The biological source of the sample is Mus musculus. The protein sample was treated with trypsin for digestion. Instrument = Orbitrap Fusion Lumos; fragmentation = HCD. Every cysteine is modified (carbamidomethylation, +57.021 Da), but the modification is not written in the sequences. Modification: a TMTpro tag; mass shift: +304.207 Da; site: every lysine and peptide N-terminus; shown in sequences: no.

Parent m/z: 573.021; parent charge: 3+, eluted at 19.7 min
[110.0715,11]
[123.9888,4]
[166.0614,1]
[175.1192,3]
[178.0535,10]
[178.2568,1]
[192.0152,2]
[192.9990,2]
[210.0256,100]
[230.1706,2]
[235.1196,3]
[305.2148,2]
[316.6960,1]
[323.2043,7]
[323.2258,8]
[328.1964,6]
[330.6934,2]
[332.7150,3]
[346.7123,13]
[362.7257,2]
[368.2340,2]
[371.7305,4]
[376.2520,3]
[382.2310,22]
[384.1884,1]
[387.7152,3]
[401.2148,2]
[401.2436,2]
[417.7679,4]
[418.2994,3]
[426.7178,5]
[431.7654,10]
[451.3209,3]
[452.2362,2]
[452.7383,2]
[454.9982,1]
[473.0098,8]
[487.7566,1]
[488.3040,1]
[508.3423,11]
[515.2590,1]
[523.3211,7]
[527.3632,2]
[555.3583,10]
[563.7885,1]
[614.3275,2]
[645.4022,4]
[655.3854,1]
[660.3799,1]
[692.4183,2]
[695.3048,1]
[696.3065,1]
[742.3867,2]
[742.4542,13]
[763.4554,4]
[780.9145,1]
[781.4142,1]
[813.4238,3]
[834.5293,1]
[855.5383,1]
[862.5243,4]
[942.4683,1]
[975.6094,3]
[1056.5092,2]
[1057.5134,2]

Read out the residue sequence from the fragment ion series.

The neutral mass calculated from the precursor m/z 573.021 and charge 3+ is 1716.041 Da.

y fragments, read from the C-terminus, starting with one water and one proton (19.018):
y1 451.3209: +432.3031 = K(+304.21)
y2 508.3423: +57.0214 = G
y3 645.4022: +137.0599 = H
y4 742.4542: +97.0520 = P
y5 855.5383: +113.0841 = L/I
Going from the last y ion to the whole peptide (MH+): 861.51 = an unresolved gap

Here is the b series, read from the N-terminus and starting from a proton (1.007):
b1 418.2994: +417.2921 = L/I with the terminal +304.21
b2 555.3583: +137.0589 = H
b3 692.4183: +137.0600 = H
b4 763.4554: +71.0371 = A
b5 862.5243: +99.0689 = V
b6 975.6094: +113.0851 = L/I

The peptide matched here is LHHAVIPHGK; its mass is calculated as 1716.044 Da. The mass differences alone cannot distinguish L from I.

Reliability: secure
Peak labels:
382.2310 → b4++
742.4542 → y4
346.7123 → b3++
508.3423 → y2
110.0715 → imm. H
555.3583 → b2
431.7654 → b5++
323.2043 → y3++
862.5243 → b5
645.4022 → y3
371.7305 → y4++
763.4554 → b4
418.2994 → b1
975.6094 → b6
451.3209 → y1
692.4183 → b3
305.2148 → tag ion
527.3632 → a2
855.5383 → y5
834.5293 → a5
488.3040 → b6++